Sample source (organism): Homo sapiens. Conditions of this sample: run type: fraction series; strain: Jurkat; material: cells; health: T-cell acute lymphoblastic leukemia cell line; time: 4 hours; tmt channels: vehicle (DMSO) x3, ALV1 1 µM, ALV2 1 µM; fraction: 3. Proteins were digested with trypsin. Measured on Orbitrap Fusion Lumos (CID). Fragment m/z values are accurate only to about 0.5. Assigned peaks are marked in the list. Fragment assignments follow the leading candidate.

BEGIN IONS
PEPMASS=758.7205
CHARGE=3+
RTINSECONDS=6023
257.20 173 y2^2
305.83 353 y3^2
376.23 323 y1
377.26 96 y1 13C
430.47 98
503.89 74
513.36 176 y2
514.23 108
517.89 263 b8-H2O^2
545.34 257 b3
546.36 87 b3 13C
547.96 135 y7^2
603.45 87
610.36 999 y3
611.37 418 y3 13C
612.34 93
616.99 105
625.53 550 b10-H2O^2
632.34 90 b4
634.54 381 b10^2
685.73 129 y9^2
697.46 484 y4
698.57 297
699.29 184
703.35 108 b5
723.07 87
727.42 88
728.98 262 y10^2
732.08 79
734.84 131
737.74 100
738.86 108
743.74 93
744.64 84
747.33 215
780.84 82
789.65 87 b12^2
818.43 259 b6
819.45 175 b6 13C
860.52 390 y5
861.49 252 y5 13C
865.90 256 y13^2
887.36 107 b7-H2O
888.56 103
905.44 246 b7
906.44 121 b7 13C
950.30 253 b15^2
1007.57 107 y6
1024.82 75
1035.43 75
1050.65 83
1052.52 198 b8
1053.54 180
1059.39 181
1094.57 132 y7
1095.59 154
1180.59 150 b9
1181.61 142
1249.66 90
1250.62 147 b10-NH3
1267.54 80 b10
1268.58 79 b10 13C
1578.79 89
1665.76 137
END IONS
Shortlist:
* [TMT6plex]-SLDSADSFQSFYSPHK[TMT6plex]: very high, 99%
Formula: C97[13C]8H154N22[15N]2O32
Calculated monoisotopic mass: 2273.1370 Da
Precursor error: +1.2 ppm
Explained intensity: 71%
Protein match: Syntaxin-binding protein 1 (STXBP1, P61764)
Position in protein: 146-161
Organism: Homo sapiens
Observed mass: 2273.140 Da
Specificity: one end was not made by the enzyme
Residues whose order the peaks leave open: S1-D3